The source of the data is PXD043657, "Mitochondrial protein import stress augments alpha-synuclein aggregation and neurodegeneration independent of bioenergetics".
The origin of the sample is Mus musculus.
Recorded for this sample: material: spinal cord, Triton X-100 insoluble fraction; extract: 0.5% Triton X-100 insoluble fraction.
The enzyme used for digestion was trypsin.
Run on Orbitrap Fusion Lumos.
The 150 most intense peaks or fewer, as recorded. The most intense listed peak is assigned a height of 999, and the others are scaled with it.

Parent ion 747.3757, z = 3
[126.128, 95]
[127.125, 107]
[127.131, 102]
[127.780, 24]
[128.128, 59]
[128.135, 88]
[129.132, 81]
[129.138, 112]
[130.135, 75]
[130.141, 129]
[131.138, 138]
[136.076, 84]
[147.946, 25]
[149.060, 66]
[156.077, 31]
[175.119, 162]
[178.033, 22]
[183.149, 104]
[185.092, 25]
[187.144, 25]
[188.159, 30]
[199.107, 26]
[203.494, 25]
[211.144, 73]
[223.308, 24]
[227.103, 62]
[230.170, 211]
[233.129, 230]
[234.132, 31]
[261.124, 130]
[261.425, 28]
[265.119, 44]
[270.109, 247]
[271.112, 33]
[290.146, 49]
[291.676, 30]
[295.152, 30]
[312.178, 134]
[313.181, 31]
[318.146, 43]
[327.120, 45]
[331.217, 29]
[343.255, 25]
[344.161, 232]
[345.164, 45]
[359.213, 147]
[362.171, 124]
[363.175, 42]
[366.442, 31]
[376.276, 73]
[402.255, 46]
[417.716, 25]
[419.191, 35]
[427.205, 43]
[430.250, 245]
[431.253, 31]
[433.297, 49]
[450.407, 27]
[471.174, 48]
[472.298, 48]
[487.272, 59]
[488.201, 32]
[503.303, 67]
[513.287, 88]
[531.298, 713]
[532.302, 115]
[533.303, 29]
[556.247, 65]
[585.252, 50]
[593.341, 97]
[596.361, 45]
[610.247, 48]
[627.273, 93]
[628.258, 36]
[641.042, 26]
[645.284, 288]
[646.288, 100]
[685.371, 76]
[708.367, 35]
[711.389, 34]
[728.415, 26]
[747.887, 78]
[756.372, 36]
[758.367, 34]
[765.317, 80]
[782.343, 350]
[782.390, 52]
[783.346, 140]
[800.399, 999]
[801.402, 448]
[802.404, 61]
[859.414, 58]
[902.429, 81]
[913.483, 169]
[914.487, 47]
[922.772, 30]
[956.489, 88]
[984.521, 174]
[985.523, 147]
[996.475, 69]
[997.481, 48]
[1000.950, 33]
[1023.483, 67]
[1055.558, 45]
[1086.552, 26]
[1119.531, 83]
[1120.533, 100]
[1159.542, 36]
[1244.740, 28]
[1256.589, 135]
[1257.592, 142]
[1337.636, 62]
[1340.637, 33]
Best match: [TMT6plex]-EATPGDIAPYTIPEEDRH
Estimated confidence: very high
Competing matches: none in contention
Modified residues: a TMT 6/10/11-plex tag on the N-terminus | Chemical formula: C95[13C]4H151N24[15N]O34 | Theoretical neutral mass: 2239.0960 Da | Mass error: +4.1 ppm | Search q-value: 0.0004 | Species: Mus musculus | Measured neutral mass: 2239.105 Da | Specificity: one end was not made by the enzyme
Identified fragments: [(126.13, "reporter"), (127.13, "reporter"), (127.13, "reporter"), (128.13, "reporter"), (128.14, "reporter"), (129.13, "reporter"), (129.14, "reporter"), (130.14, "reporter"), (130.14, "reporter"), (131.14, "reporter"), (136.08, "imm(Y)"), (156.08, "y1"), (183.15, "int. IP-CO"), (199.11, "int. TP"), (211.14, "int. IP"), (227.10, "int. PE"), (230.17, "intact tag"), (233.13, "int. PY-CO"), (234.13, "int. PY-CO isotope"), (261.12, "int. PY"), (265.12, "int. YT"), (270.11, "int. PGD"), (271.11, "int. PGD isotope"), (295.15, "y2-NH3"), (312.18, "y2"), (313.18, "y2 isotope"), (331.22, "a1"), (344.16, "int. PYT-H2O"), (345.16, "int. PYT-H2O isotope"), (359.21, "b1"), (362.17, "int. PYT"), (363.18, "int. PYT isotope"), (402.26, "a2"), (427.21, "y3"), (430.25, "b2"), (431.25, "b2 isotope"), (471.17, "int. PEED"), (503.30, "a3"), (513.29, "b3-H2O"), (531.30, "b3"), (532.30, "b3 isotope"), (533.30, "b3 2nd isotope"), (556.25, "y4"), (627.27, "int. PEEDR"), (685.37, "b5"), (765.32, "y6-NH3"), (782.34, "y6"), (782.39, "b6-H2O"), (783.35, "y6 isotope"), (800.40, "b6"), (801.40, "b6 isotope"), (802.40, "b6 2nd isotope"), (913.48, "b7"), (914.49, "b7 isotope"), (984.52, "b8"), (985.52, "b8 isotope"), (996.48, "y8"), (997.48, "y8 isotope"), (1159.54, "y9"), (1256.59, "y10"), (1257.59, "y10 isotope")]